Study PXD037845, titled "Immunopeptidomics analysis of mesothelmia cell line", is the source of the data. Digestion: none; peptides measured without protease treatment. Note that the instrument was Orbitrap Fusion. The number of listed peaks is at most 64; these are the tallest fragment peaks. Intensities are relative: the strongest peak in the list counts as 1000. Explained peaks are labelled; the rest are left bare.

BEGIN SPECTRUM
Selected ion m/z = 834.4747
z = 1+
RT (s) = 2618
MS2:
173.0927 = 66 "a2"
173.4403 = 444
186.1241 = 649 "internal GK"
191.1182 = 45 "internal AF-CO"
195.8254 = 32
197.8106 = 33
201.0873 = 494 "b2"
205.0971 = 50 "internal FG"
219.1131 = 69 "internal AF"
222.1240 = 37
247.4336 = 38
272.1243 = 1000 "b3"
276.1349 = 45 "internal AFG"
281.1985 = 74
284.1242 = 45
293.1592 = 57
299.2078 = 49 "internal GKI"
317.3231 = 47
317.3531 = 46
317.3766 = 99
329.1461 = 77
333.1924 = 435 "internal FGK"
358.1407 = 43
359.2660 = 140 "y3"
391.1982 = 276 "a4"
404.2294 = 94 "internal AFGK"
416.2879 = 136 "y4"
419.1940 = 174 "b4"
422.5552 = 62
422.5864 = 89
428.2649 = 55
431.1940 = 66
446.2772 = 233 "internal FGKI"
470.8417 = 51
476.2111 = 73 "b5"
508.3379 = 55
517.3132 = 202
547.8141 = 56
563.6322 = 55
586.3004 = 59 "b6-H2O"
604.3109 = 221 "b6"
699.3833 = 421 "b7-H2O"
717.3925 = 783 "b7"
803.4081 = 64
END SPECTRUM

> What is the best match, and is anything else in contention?
AEAFGKIV (confidence 99%)